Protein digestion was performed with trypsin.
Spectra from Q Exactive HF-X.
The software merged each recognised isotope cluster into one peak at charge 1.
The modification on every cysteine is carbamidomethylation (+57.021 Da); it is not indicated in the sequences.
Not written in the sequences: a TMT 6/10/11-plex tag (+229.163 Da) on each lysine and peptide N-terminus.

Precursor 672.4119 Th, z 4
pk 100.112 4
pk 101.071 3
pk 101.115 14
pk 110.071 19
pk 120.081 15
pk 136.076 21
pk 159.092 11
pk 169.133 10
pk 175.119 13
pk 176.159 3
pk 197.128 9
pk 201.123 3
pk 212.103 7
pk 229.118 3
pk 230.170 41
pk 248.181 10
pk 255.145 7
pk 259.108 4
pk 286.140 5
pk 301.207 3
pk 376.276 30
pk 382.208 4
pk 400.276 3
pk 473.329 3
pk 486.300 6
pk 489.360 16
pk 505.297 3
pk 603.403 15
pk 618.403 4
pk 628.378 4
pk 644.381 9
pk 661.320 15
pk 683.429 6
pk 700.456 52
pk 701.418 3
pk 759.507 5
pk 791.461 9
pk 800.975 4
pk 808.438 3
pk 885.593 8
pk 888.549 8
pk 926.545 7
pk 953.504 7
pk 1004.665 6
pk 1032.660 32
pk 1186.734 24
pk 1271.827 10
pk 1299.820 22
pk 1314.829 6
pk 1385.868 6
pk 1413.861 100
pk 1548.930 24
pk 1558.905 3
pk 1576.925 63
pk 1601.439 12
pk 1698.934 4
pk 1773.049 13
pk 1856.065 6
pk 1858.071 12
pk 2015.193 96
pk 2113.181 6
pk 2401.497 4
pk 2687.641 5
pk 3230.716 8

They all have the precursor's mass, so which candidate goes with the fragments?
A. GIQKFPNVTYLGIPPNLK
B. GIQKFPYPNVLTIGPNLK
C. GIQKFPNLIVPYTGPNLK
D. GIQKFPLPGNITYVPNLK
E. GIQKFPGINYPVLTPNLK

E, namely GIQKFPGINYPVLTPNLK. Matched b and y ions per candidate: 7 for A, 8 for B, 7 for C, 7 for D and 12 for E.

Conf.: 0.99
Assigned peaks:
| m/z | ion |
|---|---|
| 101.071 | imm. Q |
| 120.081 | imm. F |
| 136.076 | imm. Y |
| 169.133 | int(PV-28) |
| 197.128 | int(PV) |
| 212.103 | int(PN) |
| 230.170 | whole tag |
| 376.276 | y(1) |
| 382.208 | int(PGIN) |
| 400.276 | b(2) |
| 489.360 | y(2) |
| 603.403 | y(3) |
| 628.378 | y(9)-18^2+ |
| 683.429 | y(4)-17 |
| 700.456 | y(4) |
| 885.593 | b(4) |
| 1004.665 | a(5) |
| 1032.660 | b(5) |
| 1186.734 | b(7) |
| 1271.827 | a(8) |
| 1299.820 | b(8) |
| 1385.868 | a(9) |
| 1413.861 | b(9) |
| 1548.930 | a(10) |
| 1558.905 | b(10)-18 |
| 1576.925 | b(10) |
| 1773.049 | b(12) |